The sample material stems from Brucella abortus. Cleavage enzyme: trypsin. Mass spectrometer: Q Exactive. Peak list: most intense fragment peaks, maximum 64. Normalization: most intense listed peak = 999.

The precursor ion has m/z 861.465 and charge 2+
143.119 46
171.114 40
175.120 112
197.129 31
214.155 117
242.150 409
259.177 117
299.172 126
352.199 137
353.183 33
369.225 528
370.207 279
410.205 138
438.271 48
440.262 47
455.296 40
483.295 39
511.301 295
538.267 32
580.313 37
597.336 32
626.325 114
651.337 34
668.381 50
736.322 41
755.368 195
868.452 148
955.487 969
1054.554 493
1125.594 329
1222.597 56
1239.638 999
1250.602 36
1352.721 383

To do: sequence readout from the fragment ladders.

The precursor ion at m/z 861.465 carries charge 2+, so its neutral mass is 1720.915 Da.

The y series goes from the C-terminus, and its starting value is water plus a proton (19.018):
y1 175.120: +156.102 = R
y3 369.225: +194.105 = maybe P + P
y4 440.262: +71.037 = A
y5 511.301: +71.039 = A
y6 626.325: +115.024 = D
y7 755.368: +129.043 = E
y8 868.452: +113.084 = L/I
y9 955.487: +87.035 = S
y10 1054.554: +99.067 = V
y11 1125.594: +71.040 = A
y12 1239.638: +114.044 = N
y13 1352.721: +113.083 = L/I
Gap between the last y ion and the whole peptide (MH+): 369.20 = a stretch of undetermined residues

The b-ion series, read from the N-terminus, with a start of 1.007 (one proton):
b? 242.150: +241.143 = a gap that could be L/I + Q
b? 370.207: +128.057 = Q
b? 483.295: +113.088 = L/I
b? 597.336: +114.041 = N
b? 668.381: +71.045 = A

These singly charged ions give only part of the sequence: [241.143]QLNAVSLEDAA[194.105]R. Each L may be isoleucine.

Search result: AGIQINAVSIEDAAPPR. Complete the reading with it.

Gap 241.143 -> AGI (241.143)
Gap 194.105 -> PP (194.106)
The whole peptide comes to 1720.911 Da, against 1720.915 measured.

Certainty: 99%
Annotated peaks: int. GI-CO at 143.119 | int. GI at 171.114 | y1 at 175.120 | a3 at 214.155 | b3 at 242.150 | int. GIQ at 299.172 | b4-H2O at 352.199 | b4-NH3 at 353.183 | y3 at 369.225 | b4 at 370.207 | y4 at 440.262 | a5 at 455.296 | b5 at 483.295 | y5 at 511.301 | b6-NH3 at 580.313 | b6 at 597.336 | y6 at 626.325 | b7 at 668.381 | y7 at 755.368 | y8 at 868.452 | y9 at 955.487 | y10 at 1054.554 | y11 at 1125.594 | y12 at 1239.638 | y13 at 1352.721